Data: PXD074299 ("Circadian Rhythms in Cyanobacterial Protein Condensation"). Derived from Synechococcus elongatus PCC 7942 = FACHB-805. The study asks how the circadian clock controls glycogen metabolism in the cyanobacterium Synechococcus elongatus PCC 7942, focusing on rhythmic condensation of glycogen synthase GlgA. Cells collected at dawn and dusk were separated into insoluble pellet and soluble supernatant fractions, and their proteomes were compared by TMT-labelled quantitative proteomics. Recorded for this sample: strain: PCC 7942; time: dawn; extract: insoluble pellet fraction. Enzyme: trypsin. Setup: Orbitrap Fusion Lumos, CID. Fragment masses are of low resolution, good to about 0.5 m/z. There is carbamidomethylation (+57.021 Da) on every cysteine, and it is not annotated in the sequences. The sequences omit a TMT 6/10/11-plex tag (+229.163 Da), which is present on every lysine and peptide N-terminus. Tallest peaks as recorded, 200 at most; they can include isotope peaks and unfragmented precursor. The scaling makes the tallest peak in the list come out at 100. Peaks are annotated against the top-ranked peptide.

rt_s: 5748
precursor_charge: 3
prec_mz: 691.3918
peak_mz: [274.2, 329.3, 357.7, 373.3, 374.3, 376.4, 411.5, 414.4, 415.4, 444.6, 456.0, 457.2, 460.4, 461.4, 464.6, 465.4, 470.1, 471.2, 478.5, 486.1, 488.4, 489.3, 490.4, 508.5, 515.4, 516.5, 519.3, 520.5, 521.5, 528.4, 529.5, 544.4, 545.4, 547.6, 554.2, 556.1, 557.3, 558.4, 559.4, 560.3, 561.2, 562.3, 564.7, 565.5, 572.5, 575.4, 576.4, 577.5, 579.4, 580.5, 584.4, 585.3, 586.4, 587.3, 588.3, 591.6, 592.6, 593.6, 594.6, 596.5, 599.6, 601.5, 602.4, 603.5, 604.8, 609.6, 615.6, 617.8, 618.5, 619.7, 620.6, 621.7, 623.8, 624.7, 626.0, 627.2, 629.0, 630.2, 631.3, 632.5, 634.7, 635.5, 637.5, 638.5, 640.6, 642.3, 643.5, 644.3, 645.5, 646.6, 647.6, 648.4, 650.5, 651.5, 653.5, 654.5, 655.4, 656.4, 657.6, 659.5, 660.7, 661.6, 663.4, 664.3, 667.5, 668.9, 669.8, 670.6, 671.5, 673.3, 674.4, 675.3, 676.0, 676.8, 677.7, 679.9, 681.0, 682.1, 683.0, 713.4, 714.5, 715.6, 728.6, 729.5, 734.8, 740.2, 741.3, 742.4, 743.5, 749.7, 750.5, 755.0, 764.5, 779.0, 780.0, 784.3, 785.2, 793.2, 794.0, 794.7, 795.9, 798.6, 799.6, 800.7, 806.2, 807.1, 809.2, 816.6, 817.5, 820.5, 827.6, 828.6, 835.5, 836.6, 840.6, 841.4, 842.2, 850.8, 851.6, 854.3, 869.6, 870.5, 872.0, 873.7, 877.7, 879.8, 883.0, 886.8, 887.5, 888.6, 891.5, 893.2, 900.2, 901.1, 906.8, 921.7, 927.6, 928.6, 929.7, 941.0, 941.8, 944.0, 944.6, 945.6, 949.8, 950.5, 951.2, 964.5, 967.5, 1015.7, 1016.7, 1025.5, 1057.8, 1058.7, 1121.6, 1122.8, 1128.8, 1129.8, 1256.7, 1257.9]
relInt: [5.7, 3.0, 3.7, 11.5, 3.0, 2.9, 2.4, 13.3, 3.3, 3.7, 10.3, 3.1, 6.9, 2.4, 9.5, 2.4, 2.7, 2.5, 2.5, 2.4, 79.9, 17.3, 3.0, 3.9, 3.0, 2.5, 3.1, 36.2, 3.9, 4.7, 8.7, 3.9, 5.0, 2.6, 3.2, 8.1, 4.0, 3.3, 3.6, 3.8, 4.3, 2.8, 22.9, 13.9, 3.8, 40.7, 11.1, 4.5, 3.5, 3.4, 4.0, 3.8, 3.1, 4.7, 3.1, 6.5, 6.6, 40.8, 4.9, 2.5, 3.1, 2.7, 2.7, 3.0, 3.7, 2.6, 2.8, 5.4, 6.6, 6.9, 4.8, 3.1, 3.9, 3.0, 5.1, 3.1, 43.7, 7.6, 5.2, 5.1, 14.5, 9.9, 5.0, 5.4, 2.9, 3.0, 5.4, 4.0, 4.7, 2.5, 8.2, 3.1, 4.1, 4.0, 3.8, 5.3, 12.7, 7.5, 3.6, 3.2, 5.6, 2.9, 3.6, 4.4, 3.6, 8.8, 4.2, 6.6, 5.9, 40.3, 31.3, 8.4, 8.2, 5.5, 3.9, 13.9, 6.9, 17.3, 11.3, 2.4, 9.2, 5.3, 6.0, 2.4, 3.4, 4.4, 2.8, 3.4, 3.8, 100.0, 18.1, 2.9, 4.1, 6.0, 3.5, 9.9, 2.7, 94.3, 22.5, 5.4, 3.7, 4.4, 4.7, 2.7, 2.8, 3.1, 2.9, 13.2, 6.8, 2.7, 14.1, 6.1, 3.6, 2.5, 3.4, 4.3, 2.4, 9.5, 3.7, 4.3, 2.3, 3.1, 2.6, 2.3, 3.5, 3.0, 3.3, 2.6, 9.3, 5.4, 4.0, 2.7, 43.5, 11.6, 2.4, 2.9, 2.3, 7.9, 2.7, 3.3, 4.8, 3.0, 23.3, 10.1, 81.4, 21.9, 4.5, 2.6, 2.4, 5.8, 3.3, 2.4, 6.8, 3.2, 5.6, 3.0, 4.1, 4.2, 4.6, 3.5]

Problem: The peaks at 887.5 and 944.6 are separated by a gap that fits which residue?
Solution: The peaks are 57.1 apart, matching glycine (G) with residue mass 57.0.

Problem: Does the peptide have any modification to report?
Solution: No, there is none to report.

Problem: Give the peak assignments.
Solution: b13++ = 749.7; b14++ = 793.2; b17++ = 949.8; y4 = 488.4; b11++ = 629.0; b16++ = 900.2; b10++ = 593.6; y5 = 575.4; y9 = 944.6; y4 M+1 = 489.3; b6 = 827.6; y13++ = 679.9; b6++ = 414.4; y7 = 816.6; y3 = 373.3; y5 M+1 = 576.4; y9 M+1 = 945.6; b14-H2O++ = 784.3; b15++ = 850.8; y8 = 887.5; b5 = 714.5; b9-H2O++ = 556.1; b8 = 1057.8; y7 M+1 = 817.5; b6 M+1 = 828.6; y10 = 1015.7; b4 = 643.5; y8 M+1 = 888.6; b9 = 1128.8; y10 M+1 = 1016.7; b8 M+1 = 1058.7; y3 M+1 = 374.3; b3 = 515.4

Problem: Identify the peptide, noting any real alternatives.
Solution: TIAQALTEAGAQLSDVVR
Est. probability: 0.99
Alternatives: none in contention

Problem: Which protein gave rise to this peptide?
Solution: Uncharacterized protein (Synpcc7942_2408, Q31KI1), residues 57 to 74; number of other genes with the same peptide: 1.

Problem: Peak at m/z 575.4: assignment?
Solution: m/z 575.4 corresponds to y5, i.e. the last 5 residues (SDVVR), charge 1+.

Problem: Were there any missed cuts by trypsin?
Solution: No missed cleavages.

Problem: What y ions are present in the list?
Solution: y3, y4, y5, y7, y8, y9, y10 and y13.